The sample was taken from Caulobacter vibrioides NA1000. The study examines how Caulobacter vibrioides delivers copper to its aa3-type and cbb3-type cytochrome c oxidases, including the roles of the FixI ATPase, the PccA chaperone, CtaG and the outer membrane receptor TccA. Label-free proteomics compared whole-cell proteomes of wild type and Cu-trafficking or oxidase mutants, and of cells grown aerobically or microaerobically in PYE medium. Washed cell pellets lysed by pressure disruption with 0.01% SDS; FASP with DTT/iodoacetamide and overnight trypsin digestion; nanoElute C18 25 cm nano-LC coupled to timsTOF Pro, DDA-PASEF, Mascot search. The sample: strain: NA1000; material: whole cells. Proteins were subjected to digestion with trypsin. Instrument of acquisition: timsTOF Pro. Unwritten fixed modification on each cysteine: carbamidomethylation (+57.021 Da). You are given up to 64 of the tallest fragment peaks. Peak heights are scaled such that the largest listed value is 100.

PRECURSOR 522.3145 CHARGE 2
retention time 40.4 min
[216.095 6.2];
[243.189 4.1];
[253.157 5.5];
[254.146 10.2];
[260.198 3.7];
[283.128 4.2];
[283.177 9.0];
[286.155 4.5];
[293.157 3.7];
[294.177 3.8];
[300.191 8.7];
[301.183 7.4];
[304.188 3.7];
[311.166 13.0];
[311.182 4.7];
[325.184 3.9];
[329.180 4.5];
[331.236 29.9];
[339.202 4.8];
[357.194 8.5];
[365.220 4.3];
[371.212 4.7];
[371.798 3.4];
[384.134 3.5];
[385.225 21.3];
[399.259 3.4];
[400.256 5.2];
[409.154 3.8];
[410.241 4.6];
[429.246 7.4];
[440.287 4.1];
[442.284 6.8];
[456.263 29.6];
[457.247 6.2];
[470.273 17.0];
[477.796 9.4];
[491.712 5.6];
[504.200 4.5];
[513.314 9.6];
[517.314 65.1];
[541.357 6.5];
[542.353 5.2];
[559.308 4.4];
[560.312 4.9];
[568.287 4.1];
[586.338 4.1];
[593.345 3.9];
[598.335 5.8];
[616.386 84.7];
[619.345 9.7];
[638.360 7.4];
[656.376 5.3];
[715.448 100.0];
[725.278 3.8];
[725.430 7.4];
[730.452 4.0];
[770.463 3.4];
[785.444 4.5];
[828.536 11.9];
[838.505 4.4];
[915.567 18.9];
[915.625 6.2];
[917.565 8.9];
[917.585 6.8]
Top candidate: GASLVVWAIK
Confidence in the match: 0.99
Modifications: none; Chemical formula: C50H82N12O12; Precursor error: -2.9 ppm; Bond coverage: 7 of 9; Protein match: Glutamate synthase (NADPH) small chain GltD (gltD, A0A0H3CCY2); Location: 447-456; Taxon: Caulobacter vibrioides; Neutral mass: 1042.614 Da; Residues the ladder does not order: G1-A2, I9-K10
Explained peaks: 216.095 = b3, 260.198 = y2, 286.155 = internal VW, 300.191 = internal SLV, 311.166 = b4-H2O, 329.180 = b4, 331.236 = y3, 357.194 = internal VWA, 385.225 = internal VVW, 399.259 = internal SLVV, 410.241 = b5-H2O, 456.263 = internal VVWA, 470.273 = internal VWAI, 513.314 = p-H2O²⁺, 517.314 = y4, 616.386 = y5, 715.448 = y6, 828.536 = y7, 915.567 = y8